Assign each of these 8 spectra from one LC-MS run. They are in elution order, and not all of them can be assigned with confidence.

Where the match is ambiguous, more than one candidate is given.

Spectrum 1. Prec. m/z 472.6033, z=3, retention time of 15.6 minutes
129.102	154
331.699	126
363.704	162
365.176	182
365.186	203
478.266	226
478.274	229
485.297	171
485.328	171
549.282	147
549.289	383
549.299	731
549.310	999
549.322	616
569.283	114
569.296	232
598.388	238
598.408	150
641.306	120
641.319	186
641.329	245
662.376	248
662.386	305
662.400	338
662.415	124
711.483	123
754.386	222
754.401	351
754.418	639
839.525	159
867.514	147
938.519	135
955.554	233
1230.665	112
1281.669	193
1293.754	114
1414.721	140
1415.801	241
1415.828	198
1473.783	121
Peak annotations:
mz,ion
365.186,y3 +AM[Oxidation]K
478.266,y4 +L
549.310,y5 +A
662.386,y6 +I
331.699,y6++
1230.665,y12
641.329,b7
754.401,b8 +L
938.519,b10 +IA
129.102,y1-H2O
598.388,y6-CH4SO
839.525,y9-CH4SO
Rank 1: GKPTEGALIALAM[Oxidation]K
P(correct): 0.90

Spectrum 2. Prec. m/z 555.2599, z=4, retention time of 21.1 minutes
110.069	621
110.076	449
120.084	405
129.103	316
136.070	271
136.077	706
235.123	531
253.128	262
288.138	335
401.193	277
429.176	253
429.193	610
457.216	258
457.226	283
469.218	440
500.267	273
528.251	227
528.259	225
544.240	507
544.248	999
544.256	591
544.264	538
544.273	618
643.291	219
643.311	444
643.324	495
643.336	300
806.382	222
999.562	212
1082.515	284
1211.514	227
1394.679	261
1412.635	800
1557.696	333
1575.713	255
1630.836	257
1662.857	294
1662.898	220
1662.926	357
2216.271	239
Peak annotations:
mz,ion
253.128,y2 +HP
457.216,y4 +GF
544.248,y5 +S
643.324,y6 +V
806.382,y7 +Y
235.123,b2 +HP
1082.515,b10
1412.635,b13 +LNC
1575.713,b14 +Y
1557.696,b14-H2O
110.069,imm. H
136.077,imm. Y
Rank 1: HPAENGKSNFLNCYVSGFHP
P(correct): 0.90

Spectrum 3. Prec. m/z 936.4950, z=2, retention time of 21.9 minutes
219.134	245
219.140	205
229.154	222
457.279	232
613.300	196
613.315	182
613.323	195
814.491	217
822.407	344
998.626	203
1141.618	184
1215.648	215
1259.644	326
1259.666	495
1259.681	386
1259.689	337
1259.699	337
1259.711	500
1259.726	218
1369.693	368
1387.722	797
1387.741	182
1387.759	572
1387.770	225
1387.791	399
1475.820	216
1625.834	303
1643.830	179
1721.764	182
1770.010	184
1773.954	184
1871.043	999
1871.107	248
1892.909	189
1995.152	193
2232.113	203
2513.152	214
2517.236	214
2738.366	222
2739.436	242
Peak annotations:
mz,ion
229.154,y2 +PL
814.491,y7
1259.681,y12
1387.741,y13 +Q
613.315,b5
1643.830,b15
822.407,b15++
1625.834,b15-H2O
Rank 1: LSFHQGCTIASQRLTPL
P(correct): 0.90

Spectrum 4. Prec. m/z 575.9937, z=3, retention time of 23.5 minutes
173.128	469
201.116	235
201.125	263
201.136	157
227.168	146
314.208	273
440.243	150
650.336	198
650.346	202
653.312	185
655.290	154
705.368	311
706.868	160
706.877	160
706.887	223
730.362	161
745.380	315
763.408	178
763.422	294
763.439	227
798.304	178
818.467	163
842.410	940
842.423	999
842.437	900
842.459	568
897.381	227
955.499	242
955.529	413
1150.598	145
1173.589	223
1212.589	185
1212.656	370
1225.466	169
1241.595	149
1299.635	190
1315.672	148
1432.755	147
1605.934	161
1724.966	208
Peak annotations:
mz,ion
745.380,y6
842.423,y7 +P
955.499,y8 +L
1212.656,y11 +GTV
650.346,y12++ +S
706.887,y13++ +L
763.422,y14++ +I
201.125,b2 +SI
314.208,b3 +I
173.128,a2
Rank 1: SIILSGTVLPSAQRFH
P(correct): 0.45
Competing matches: SILLSGTVLPSAQRFH (prob. 0.45)

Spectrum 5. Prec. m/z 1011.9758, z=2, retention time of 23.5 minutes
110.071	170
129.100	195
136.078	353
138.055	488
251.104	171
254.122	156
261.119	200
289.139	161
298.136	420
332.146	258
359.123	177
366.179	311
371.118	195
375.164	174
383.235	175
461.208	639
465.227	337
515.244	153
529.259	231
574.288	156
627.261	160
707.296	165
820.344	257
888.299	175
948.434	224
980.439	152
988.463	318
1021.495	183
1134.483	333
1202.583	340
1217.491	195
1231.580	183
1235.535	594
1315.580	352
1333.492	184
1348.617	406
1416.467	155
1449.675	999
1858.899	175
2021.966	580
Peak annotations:
mz,ion
820.344,y7
1134.483,y9 +WQ
1235.535,y10 +T
1348.617,y11 +L
1449.675,y12 +T
461.208,b4
574.288,b5 +I
136.078,imm. Y
Rank 1: YPAEITLTWQRDGEDQT
P(correct): 0.90

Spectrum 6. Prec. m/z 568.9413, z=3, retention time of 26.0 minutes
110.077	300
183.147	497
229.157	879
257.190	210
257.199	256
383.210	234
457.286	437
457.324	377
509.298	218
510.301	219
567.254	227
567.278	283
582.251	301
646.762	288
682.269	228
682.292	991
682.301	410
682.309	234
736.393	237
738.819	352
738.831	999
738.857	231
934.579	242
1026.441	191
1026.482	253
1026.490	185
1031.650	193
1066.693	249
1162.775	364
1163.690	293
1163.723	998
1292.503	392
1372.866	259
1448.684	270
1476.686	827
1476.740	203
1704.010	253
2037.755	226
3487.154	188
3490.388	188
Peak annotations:
mz,ion
229.157,y2 +PL
736.393,y7
1026.441,b10
582.251,b11++ +H
646.762,b12++ +E
682.292,b13++ +A
1476.686,b14 +L
738.831,b14++
Rank 1: KGDTFSCMVGHEALPL
P(correct): 0.90

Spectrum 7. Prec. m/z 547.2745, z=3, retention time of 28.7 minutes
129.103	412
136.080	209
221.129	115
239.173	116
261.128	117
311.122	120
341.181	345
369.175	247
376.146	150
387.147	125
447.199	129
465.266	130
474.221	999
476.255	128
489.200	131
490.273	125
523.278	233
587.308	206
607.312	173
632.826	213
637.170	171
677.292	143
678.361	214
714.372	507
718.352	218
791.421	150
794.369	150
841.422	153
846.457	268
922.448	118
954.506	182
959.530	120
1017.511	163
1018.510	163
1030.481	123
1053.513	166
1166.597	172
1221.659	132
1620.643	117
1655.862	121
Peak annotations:
mz,ion
474.221,y4
587.308,y5 +L
718.352,y6 +M
632.826,y11++
714.372,y12++ +Y
376.146,b3 +DPY
794.369,b7
1053.513,b9 +KM
1166.597,b10 +L
677.292,b6-H2O
341.181,internal PDK
Rank 1: DPYATFVKMLPDKD
P(correct): 0.90

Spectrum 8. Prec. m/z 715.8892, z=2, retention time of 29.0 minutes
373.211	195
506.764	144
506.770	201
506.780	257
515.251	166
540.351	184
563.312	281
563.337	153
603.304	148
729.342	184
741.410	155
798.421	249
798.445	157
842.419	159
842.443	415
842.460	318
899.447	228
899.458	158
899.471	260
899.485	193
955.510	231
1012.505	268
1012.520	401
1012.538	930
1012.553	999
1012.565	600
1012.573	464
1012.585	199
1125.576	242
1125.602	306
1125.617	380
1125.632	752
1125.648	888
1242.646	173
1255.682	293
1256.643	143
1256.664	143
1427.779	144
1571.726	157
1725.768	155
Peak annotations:
mz,ion
729.342,b8
842.443,b9 +I
955.510,b10 +I
1012.538,b11 +G
506.770,b11++
1125.632,b12 +L
563.312,b12++
1256.664,b13 +M
Rank 1: DVGSNKGAIIGLMVG
P(correct): 0.90

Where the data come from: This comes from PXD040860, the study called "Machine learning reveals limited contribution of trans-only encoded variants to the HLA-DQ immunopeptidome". Species: Homo sapiens. HLA-DQ affinity purification with SPVL3 antibody from cell pellets, acid elution, offline C18 RP-HPLC fractionation at pH 2 (2-min fractions), with iRT peptides added; nanoLC C18 gradient, TripleTOF 5600, positive mode IDA with CID. Recorded for this sample: run type: fraction series; strain: IHW09013; material: HLA-homozygous B lymphoblastoid cells; medium: RPMI with 15% fetal bovine serum and sodium pyruvate; extract: HLA-DQ-bound peptides (SPVL3 antibody affinity eluate); fraction: RP-HPLC fraction 23. No protease step here; the peptides were measured undigested. The data come from TripleTOF 5600.